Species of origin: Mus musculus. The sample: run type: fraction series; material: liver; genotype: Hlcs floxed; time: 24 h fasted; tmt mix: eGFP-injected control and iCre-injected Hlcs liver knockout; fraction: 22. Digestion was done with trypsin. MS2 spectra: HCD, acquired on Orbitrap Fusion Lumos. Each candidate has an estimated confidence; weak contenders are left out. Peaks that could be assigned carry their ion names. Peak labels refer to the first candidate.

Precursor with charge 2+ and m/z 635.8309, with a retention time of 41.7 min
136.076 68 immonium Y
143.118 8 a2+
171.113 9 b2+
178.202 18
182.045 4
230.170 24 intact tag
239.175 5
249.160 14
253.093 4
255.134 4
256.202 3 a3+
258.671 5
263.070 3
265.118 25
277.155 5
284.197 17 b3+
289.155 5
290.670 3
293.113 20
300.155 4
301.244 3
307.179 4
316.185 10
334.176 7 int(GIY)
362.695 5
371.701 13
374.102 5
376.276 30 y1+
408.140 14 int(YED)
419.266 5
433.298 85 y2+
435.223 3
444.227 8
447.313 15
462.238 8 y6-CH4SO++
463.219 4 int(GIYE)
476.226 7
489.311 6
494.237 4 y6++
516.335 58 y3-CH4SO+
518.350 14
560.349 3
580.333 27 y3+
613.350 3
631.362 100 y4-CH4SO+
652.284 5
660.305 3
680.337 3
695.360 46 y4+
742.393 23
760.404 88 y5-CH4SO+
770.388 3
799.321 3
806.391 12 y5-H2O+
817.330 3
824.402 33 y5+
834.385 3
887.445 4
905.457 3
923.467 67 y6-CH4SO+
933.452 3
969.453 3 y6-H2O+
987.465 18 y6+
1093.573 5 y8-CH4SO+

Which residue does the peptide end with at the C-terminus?
Residue: lysine (K).

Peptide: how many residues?
It has 9 residues.

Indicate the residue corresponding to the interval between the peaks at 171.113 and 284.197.
gap=113.084; residue=leucine or isoleucine (L/I); residue mass=113.084

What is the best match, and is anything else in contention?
{"LGIYEDM(+15.99)GK(+229.16)": 0.99}

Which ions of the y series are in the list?
y1, y2, y3, y4, y5 and y6.

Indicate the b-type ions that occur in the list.
b2 and b3.

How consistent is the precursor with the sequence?
Since the calculated m/z is 635.8312, the error works out to -0.4 ppm.